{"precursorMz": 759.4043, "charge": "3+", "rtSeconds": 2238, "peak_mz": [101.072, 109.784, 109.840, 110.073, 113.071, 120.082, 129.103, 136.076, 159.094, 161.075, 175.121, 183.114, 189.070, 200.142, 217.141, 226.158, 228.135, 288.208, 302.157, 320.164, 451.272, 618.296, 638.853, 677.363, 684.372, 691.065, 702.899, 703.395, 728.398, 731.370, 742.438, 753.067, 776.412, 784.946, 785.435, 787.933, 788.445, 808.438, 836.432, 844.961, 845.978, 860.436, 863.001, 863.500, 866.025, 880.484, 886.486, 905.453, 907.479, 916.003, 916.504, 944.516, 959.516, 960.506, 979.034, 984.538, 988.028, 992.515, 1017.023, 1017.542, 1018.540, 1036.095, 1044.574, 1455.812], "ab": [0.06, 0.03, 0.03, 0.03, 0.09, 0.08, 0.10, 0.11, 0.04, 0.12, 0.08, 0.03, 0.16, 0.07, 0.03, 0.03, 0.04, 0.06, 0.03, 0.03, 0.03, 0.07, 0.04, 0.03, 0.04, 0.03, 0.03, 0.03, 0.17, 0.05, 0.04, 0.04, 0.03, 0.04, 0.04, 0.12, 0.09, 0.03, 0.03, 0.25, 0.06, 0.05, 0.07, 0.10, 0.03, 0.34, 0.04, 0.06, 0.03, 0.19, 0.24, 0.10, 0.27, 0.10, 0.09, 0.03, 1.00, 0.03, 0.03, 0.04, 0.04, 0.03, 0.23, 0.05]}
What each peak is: [(175.121, "y1"), (451.272, "y3"), (638.853, "y10++"), (702.899, "y11++"), (787.933, "y13++"), (844.961, "y14++"), (880.484, "y15++"), (916.003, "y16++"), (959.516, "y17++"), (988.028, "y18++"), (1044.574, "y19++"), (189.070, "b2"), (302.157, "b3"), (907.479, "y16-NH3++"), (979.034, "y18-H2O++"), (161.075, "a2"), (200.142, "internal-NI-CO"), (228.135, "internal-NI"), (101.072, "Imm-Q"), (136.076, "Imm-Y"), (703.395, "y11++ iso1"), (916.504, "y16++ iso1")]
Best candidate: GMIGSAANGLQALRENIELYR, 99%
Monoisotopic mass: 2275.1743 Da
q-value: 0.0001
Measured neutral mass: 2275.191 Da
Order taken from the database: G1-M2, G9-L10, A12-E18, L19-Y20

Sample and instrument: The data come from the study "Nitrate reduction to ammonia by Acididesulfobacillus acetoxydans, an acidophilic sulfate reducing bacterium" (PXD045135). Sample from Acididesulfobacillus acetoxydans. Sample details: strain: DSM 29876; material: cells; medium: anoxic basal medium with glycerol and yeast extract; time: mid-exponential phase; treatment: nitrate as electron acceptor (20 mM nitrate). Protein digestion was performed with trypsin. MS instrument: Orbitrap Exploris 480 | fragmentation: HCD.